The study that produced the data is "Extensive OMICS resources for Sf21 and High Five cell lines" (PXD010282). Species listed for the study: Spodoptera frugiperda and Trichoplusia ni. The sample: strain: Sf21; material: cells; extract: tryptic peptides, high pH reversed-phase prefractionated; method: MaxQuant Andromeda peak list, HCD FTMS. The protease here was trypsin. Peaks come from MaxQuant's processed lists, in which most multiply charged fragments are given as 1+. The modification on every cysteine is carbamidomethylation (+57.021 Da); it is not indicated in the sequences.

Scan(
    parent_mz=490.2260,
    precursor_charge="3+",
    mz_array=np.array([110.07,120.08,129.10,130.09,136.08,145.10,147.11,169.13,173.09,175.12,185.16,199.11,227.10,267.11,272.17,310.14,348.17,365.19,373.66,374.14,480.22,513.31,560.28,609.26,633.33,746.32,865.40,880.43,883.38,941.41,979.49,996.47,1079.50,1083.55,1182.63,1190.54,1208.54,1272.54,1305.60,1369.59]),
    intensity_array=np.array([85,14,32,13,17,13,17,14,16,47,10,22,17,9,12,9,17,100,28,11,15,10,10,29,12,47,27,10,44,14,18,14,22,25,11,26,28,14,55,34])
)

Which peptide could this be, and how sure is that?
VPEM(+15.99)LHHEDW(+3.99)R (90%)

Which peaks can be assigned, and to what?
110.07 (imm. H); 169.13 (a2); 175.12 (y1); 199.11 (int PE-CO); 227.10 (int PE); 348.17 (y2-NH3); 365.19 (y2); 373.66 (y5 2+); 374.14 (int PEM(+15.99)); 480.22 (y3); 609.26 (y4); 746.32 (y5); 883.38 (y6); 996.47 (y7); 1079.50 (y8-CH4SO); 1208.54 (y9-CH4SO); 1272.54 (y9); 1305.60 (y10-CH4SO); 1369.59 (y10)